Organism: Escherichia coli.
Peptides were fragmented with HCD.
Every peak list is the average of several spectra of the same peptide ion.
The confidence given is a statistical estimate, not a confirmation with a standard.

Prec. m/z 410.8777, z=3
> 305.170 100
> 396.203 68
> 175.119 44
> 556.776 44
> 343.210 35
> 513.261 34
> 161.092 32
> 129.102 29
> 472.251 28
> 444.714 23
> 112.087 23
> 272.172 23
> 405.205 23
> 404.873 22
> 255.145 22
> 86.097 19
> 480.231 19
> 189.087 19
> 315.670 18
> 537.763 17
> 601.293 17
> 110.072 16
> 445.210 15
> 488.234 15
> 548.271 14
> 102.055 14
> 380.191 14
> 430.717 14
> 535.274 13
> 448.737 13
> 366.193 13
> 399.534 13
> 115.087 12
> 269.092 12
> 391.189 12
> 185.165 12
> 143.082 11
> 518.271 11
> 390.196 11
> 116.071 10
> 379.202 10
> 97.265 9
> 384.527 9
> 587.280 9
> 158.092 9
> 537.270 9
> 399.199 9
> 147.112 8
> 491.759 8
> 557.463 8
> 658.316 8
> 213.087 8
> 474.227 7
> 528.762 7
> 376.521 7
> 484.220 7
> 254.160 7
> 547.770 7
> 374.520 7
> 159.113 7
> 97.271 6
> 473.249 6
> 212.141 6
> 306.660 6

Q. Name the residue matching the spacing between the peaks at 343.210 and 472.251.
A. A difference of 129.041 is observed; it matches glutamate (E), residue mass 129.043.

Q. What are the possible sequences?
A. TSERREEAPR (prob. 0.99)

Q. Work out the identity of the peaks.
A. 102.055 [immonium E], 112.087 [immonium R-NH3], 158.092 [y(1)-NH3], 161.092 [a(2)], 175.119 [y(1)], 189.087 [b(2)], 254.160 [y(2)-H2O], 255.145 [y(2)-NH3], 272.172 [y(2)], 305.170 [y(7)^3], 315.670 [b(5)^2], 343.210 [y(3)], 379.202 [y(6)^2], 380.191 [b(6)^2], 404.873 [p-H2O^3], 405.205 [p-NH3^3], 444.714 [b(7)^2], 445.210 [b(7)^2 13C], 448.737 [y(7)-NH3^2], 472.251 [y(4)], 473.249 [y(4) 13C], 474.227 [b(4)], 480.231 [b(8)^2], 513.261 [y(8)-NH3^2], 528.762 [b(9)^2], 556.776 [y(9)-NH3^2], 601.293 [y(5)]